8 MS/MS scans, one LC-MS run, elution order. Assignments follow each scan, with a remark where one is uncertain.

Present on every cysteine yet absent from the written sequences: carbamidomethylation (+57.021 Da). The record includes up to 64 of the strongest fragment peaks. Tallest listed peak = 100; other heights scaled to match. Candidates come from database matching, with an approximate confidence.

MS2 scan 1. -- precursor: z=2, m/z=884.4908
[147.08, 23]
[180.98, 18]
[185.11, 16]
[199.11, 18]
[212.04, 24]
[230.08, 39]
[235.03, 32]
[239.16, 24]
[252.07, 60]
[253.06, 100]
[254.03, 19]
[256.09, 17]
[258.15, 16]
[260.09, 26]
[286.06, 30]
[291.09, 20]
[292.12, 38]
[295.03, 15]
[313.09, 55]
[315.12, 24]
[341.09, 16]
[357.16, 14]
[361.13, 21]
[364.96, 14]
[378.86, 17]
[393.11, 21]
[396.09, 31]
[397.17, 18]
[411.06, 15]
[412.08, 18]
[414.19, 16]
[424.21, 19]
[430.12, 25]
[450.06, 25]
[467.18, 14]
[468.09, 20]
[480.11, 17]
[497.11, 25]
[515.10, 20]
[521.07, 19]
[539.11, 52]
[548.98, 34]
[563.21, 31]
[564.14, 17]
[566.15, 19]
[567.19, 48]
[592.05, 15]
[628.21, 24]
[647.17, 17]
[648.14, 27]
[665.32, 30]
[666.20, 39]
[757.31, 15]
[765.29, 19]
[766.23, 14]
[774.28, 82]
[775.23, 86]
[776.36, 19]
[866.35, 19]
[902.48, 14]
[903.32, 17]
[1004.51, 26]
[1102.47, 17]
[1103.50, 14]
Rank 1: HN[Deamidated]GTGVVVTKPNTTTLK
How sure: 0.95
PTMs: deamidation on N2
Chemical formula: C76H130N22O26
Mass error: +8.1 ppm
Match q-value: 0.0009
Protein: Uncharacterized protein ORF70 (ORF70, F1D192)
Location: 197-213
Peak assignments:
y1: 147.08
y2: 260.09
y3: 361.13
y5: 563.21
y7: 774.28
y8: 902.48
y10: 1102.47
b2: 253.06
b4: 411.06
b5: 468.09
b6: 567.19
b7: 666.20
b8: 765.29
b9: 866.35
y7-NH3: 757.31
b2-H2O: 235.03
b4-H2O: 393.11
b5-H2O: 450.06
b7-H2O: 648.14
a6: 539.11
y10 13C: 1103.50

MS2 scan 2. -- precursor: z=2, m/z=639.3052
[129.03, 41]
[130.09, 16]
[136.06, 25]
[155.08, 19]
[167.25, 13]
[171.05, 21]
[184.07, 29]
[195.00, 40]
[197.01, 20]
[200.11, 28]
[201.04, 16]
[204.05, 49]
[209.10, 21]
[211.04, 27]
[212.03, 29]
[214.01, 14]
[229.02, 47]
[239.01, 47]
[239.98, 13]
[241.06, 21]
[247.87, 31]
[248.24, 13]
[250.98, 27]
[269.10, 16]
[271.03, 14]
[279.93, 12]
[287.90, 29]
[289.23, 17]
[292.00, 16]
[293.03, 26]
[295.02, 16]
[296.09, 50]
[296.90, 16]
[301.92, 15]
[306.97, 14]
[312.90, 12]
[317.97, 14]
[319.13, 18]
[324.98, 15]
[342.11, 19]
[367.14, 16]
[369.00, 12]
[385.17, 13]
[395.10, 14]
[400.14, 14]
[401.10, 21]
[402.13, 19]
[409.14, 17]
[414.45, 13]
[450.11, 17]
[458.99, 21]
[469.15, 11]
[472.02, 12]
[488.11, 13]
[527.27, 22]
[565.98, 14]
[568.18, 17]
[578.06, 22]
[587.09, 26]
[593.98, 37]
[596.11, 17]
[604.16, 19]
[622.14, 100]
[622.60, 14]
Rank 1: NNLSYVHMN[Deamidated]GK
How sure: 0.95
PTMs: deamidation on N9
Chemical formula: C54H84N16O18S
Mass error: +6.9 ppm
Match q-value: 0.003
Protein: Uncharacterized protein ORF76 (ORF76, F1D198)
Location: 223-233
Peak assignments:
y2: 204.05
y3: 319.13
y4: 450.11
y5: 587.09
b2: 229.02
b3: 342.11
y1-H2O: 129.03
b2-H2O: 211.04
b2-NH3: 212.03
a4: 401.10
Y immonium: 136.06

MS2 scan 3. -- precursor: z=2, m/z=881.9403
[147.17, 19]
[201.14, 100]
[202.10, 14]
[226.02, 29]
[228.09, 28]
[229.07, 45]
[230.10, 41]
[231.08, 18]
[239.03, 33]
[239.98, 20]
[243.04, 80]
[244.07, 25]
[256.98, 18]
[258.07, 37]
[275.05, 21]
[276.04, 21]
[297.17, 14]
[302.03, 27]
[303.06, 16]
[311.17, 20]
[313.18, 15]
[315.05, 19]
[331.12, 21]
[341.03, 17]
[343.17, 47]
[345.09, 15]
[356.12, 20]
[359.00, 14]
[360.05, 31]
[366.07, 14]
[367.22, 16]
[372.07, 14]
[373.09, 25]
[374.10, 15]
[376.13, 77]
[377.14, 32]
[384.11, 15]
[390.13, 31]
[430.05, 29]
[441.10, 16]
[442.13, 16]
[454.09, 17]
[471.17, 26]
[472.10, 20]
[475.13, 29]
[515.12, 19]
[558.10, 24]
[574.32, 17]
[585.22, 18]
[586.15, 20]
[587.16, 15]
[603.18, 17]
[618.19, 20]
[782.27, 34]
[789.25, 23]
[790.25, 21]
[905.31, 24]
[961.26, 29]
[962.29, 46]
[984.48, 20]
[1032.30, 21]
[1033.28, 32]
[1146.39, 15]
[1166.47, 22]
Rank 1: DLNQFLAGN[Deamidated]GEQVTQK
How sure: 0.95
PTMs: deamidation on N9
Chemical formula: C75H119N21O28
Mass error: +7.2 ppm
Protein: Putative baseplate assembly protein (ORF75, F1D197)
Location: 101-116
Peak assignments:
y1: 147.17
y2: 275.05
y3: 376.13
y4: 475.13
y5: 603.18
y7: 789.25
y9: 961.26
y10: 1032.30
b2: 229.07
b3: 343.17
b4: 471.17
b5: 618.19
y2-NH3: 258.07
b4-NH3: 454.09
a2: 201.14
a3: 315.05

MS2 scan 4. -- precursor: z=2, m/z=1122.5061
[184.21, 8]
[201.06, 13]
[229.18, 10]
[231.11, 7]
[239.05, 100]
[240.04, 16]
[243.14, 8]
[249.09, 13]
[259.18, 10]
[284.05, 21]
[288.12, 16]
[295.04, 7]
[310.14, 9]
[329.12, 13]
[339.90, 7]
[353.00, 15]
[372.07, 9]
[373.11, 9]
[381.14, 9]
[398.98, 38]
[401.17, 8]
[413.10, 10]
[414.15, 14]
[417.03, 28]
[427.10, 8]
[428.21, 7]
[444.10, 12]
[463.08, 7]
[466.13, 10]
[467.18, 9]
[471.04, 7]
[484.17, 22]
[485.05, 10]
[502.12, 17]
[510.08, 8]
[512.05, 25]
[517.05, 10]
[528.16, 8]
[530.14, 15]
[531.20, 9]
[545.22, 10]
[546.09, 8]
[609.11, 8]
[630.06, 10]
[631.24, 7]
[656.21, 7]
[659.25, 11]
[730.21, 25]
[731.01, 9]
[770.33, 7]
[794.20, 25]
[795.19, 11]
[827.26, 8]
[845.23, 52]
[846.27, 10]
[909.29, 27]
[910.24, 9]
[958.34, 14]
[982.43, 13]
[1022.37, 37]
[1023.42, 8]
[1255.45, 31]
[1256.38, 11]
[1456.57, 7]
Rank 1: EGDDIEEVATYIN[Deamidated]GQTDM[Oxidation]VK
How sure: 0.80
Lower-ranked matches: EGDDIEEVATYINGQ[Deamidated]TDM[Oxidation]VK - 0.05; another sequence or form - 0.15
Positional isomers that this scan does not fully resolve.
Protein: Flagellin D (flaD, P0C6C6)
Location: 215-234
Peak assignments for the leading candidate:
y5: 609.11
y7: 794.20
y8: 909.29
y9: 1022.37
y13: 1456.57
b4: 417.03
b5: 530.14
b6: 659.25
b9: 958.34
b3-H2O: 284.05
b4-H2O: 398.98
b5-H2O: 512.05
b7-H2O: 770.33
a5: 502.12
y7 13C: 795.19
y8 13C: 910.24
y9 13C: 1023.42

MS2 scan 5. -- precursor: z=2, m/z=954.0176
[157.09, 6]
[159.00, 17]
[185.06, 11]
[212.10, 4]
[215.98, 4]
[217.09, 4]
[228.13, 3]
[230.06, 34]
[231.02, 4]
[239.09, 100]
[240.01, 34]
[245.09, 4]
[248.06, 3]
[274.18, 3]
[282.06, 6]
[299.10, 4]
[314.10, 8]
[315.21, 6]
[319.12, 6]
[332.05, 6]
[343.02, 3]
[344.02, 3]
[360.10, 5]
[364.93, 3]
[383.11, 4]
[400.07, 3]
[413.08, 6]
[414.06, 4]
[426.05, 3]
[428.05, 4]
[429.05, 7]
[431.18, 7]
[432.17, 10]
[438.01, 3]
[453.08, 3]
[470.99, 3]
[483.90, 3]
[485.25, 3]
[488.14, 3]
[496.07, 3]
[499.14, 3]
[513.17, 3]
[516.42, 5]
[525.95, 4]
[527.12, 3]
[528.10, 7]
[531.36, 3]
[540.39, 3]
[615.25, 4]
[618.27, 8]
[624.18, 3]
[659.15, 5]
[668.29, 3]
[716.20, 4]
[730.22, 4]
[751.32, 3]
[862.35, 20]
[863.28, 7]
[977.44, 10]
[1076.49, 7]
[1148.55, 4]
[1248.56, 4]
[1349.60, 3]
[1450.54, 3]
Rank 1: TGAINTTTAVN[Deamidated]PFSVLATK
How sure: 0.98
PTMs: deamidation on N11
Chemical formula: C84H139N21O29
Mass error: +8.3 ppm
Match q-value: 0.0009
Protein: Putative major head protein (ORF122, F1D1E5)
Location: 169-187
Peak assignments:
y2: 248.06
y3: 319.12
y4: 432.17
y5: 531.36
y6: 618.27
y8: 862.35
y9: 977.44
y10: 1076.49
y12: 1248.56
y13: 1349.60
b2: 159.00
b3: 230.06
b4: 343.02
b7: 659.15
y5-H2O: 513.17
b3-H2O: 212.10
y8 13C: 863.28

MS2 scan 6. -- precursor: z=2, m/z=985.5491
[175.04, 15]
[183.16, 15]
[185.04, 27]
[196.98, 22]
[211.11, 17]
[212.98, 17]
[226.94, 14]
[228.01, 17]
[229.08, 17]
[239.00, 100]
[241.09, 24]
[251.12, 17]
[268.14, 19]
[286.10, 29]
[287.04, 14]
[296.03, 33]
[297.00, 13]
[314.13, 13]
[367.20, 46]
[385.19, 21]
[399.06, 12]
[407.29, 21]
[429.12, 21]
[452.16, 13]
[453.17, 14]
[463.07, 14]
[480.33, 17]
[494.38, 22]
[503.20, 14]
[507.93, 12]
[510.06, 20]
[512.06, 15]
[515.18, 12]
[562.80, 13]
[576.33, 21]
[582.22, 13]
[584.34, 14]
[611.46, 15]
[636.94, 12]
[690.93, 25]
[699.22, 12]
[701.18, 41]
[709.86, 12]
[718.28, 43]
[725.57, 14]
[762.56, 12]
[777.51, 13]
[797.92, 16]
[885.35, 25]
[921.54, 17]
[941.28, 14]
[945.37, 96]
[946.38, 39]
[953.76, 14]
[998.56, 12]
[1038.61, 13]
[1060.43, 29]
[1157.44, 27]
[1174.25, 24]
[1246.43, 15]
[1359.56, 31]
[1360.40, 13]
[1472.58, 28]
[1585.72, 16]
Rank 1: VLTALLNANN[Deamidated]GGLPLTMTR
How sure: 0.95
PTMs: deamidation on N10
Chemical formula: C85H148N24O27S
Mass error: +8.6 ppm
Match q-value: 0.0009
Protein: Conserved structural protein (ORF84, F1D1A6)
Location: 371-389
Peak assignments:
y1: 175.04
y6: 718.28
y9: 945.37
y10: 1060.43
y13: 1359.56
y14: 1472.58
y15: 1585.72
b2: 212.98
b3: 314.13
b4: 385.19
y6-NH3: 701.18
y11-NH3: 1157.44
b3-H2O: 296.03
b4-H2O: 367.20
a2: 185.04
a3: 286.10
y9 13C: 946.38
y13 13C: 1360.40

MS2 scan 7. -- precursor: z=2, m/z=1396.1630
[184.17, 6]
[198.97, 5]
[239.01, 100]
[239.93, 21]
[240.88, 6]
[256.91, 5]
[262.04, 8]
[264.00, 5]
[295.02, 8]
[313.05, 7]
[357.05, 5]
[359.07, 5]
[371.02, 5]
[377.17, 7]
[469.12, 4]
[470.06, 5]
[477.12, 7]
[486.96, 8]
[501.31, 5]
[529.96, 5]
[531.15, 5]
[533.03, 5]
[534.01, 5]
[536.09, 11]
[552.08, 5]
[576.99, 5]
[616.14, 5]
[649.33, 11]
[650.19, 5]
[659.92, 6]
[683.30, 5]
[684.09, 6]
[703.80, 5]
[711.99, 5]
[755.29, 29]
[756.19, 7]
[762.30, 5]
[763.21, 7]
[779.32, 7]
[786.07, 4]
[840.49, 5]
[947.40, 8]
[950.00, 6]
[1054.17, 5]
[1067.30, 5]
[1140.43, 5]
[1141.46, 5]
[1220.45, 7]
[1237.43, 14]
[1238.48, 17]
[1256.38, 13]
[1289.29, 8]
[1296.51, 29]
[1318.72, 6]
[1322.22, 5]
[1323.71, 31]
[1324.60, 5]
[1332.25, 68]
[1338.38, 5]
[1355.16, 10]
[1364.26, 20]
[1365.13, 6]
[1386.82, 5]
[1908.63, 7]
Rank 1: CESGDYQQVLTN[Deamidated]GTPSAGYILNQFK
How sure: 0.65
Lower-ranked matches: CESGDYQQVLTNGTPSAGYILNQFK isolated at M+1 - 0.25
Either deamidation, or the instrument picked a heavier isotope.
Protein: Uncharacterized protein ORF85 (ORF85, F1D1A7)
Location: 208-232
Peak assignments for the leading candidate:
y4: 536.09
y5: 649.33
y6: 762.30
y10: 1140.43
y11: 1237.43
b3: 377.17
b6: 711.99
b9: 1067.30
y11-NH3: 1220.45
b3-H2O: 359.07
a2: 262.04
a6: 684.09
y5 13C: 650.19
y10 13C: 1141.46

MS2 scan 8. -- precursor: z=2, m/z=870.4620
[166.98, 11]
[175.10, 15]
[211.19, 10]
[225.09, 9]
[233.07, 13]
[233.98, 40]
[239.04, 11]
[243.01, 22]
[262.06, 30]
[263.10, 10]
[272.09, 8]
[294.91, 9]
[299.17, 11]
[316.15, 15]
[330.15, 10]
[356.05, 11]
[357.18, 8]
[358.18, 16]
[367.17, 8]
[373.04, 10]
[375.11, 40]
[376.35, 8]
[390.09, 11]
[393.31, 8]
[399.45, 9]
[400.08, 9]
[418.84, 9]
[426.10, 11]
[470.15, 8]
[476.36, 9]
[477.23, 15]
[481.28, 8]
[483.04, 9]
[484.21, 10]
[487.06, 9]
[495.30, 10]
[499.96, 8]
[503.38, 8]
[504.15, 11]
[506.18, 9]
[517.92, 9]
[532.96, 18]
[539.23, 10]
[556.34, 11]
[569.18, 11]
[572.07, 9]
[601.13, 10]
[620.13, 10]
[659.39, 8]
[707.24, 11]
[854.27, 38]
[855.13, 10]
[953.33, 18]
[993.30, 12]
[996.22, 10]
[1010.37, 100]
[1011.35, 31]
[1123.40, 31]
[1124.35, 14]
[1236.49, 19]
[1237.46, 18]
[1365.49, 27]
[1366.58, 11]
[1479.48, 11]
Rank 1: NFLELLGVFSE[Methyl]SNTR
How sure: 0.90
PTMs: methylation on E11
Chemical formula: C78H122N20O25
Mass error: +11.7 ppm
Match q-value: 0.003
Protein: Putative major head protein (ORF122, F1D1E5)
Location: 24-38
Peak assignments:
y1: 175.10
y3: 390.09
y5: 620.13
y6: 707.24
y7: 854.27
y8: 953.33
y9: 1010.37
y10: 1123.40
y11: 1236.49
y12: 1365.49
b2: 262.06
b3: 375.11
b4: 504.15
y3-NH3: 373.04
y9-NH3: 993.30
b3-NH3: 358.18
b4-NH3: 487.06
a2: 233.98
y4 or y8++: 477.23
y7 13C: 855.13
y9 13C: 1011.35
y10 13C: 1124.35
y11 13C: 1237.46
y12 13C: 1366.58

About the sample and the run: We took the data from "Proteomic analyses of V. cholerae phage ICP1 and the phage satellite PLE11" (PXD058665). Organisms in this study: Vibrio cholerae O1 biovar El Tor str. N16961 and Vibrio phage ICP1_2006_E. Sample details: strain: ICP1_2006_Dha_E deltaCRISPR deltacas2-3; material: purified ICP1 virions; genotype: PLE-negative host; treatment: infection with ICP1_2006_Dha_E deltaCRISPR deltacas2-3 at MOI 2.5. Digest: trypsin. Data were collected with HCD fragmentation on Orbitrap Fusion Lumos. Low-resolution MS/MS; allow 0.5 m/z on fragment masses.